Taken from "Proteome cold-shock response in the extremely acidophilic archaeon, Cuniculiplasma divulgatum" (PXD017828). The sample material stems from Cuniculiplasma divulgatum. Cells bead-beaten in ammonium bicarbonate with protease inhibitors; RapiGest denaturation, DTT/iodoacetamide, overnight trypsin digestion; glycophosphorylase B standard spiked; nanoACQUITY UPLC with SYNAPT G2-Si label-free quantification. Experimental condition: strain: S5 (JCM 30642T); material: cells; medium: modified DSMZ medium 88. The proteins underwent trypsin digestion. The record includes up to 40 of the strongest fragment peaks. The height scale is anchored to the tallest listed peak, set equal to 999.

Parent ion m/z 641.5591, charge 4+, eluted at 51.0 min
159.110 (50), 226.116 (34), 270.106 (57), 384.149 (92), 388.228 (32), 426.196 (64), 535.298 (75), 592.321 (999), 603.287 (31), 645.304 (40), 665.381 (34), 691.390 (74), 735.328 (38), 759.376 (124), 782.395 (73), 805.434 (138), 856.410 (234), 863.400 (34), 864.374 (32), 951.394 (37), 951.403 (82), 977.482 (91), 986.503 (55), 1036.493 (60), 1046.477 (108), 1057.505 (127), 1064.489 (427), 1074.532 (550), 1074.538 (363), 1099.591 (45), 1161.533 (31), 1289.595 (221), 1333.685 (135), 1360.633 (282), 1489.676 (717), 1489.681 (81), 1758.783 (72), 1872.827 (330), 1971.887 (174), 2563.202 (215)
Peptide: SVE(me)MHHESLPQAEPGDNVGFNVR [moderate] / SVEMHHE(me)SLPQAEPGDNVGFNVR [very low]
Neutral mass: 2562.207 Da
Assigned peaks (best match):
- 159.110: a2
- 384.149: PGDN internal
- 388.228: y3
- 426.196: PQAE internal
- 535.298: y4
- 592.321: y5
- 645.304: b11^2
- 691.390: y6
- 735.328: b6
- 805.434: y7
- 864.374: b7
- 951.403: b8
- 977.482: y9
- 1036.493: a9
- 1046.477: b9-H2O
- 1057.505: y10-NH3
- 1064.489: b9
- 1074.532: y10
- 1161.533: b10
- 1289.595: b11
- 1360.633: b12
- 1489.676: b13
- 1758.783: b16
- 1872.827: b17
- 1971.887: b18
- 2563.202: prec